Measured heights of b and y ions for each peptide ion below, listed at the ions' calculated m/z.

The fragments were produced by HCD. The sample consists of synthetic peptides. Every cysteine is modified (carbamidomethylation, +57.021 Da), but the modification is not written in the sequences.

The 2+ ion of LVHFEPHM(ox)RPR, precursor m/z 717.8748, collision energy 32
<peaks>
175.119   222 y1
272.172   389 y2
350.219   999 b3
405.214   208 y6^2
428.273   111 y3
497.287   250 b4
543.269   139 y8^2
611.799   583 y9^2
626.330   694 b5
661.333   153 y10^2
809.420   541 y6
938.463   97 y7
1085.531   139 y8
</peaks>

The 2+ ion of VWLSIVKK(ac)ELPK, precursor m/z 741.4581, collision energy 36
<peaks>
147.113   150 y1
244.166   589 y2
286.155   999 b2
357.250   80 y3
399.239   110 b3
442.284   20 y7^2
542.342   90 y9^2
598.884   180 y10^2
656.398   190 y5
691.924   40 y11^2
784.493   340 y6
883.561   280 y7
996.624   150 b8
1083.677   430 y9
1125.667   80 b9
1196.761   300 y10
1238.751   20 b10
</peaks>

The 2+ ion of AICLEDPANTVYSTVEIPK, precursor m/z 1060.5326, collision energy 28
<peaks>
147.113   40 y1
185.128   50 b2
244.166   859 y2
345.159   909 b3
357.250   160 y3
458.243   270 b4
486.292   150 y4
585.361   90 y5
587.286   290 b5
686.408   90 y6
702.313   410 b6
709.880   90 y13^2
767.393   50 y14^2
773.440   210 y7
799.365   30 b7
870.403   90 b8
888.457   40 y16^2
936.504   350 y8
968.472   230 y17^2
984.445   50 b9
1035.572   170 y9
1085.493   50 b10
1136.620   180 y10
1184.562   60 b11
1250.663   150 y11
1321.700   50 y12
1347.625   40 b12
1418.753   999 y13
1434.657   10 b13
1533.780   320 y14
1662.822   120 y15
1775.906   30 y16
</peaks>

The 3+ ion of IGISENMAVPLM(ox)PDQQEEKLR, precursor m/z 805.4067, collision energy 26
<peaks>
171.113   40 b2
175.119   40 y1
284.197   40 b3
288.203   10 y2
371.229   20 b4
416.298   10 y3
465.754   30 y7^2
500.271   20 b5
545.341   20 y4
571.794   160 y9^2
614.314   20 b6
645.311   90 y10^2
674.383   10 y5
701.853   20 y11^2
745.355   50 b7
750.380   999 y12^2
799.914   280 y13^2
802.442   10 y6
816.392   30 b8
835.433   270 y14^2
900.953   100 y15^2
915.460   90 b9
930.500   30 y7
957.974   160 y16^2
1022.496   90 y17^2
1045.527   20 y8
1066.012   250 y18^2
1125.597   30 b11
1142.580   340 y9
1151.064   60 y20^2
1289.615   30 y10
1402.699   10 y11
1499.752   190 y12
1598.821   10 y13
</peaks>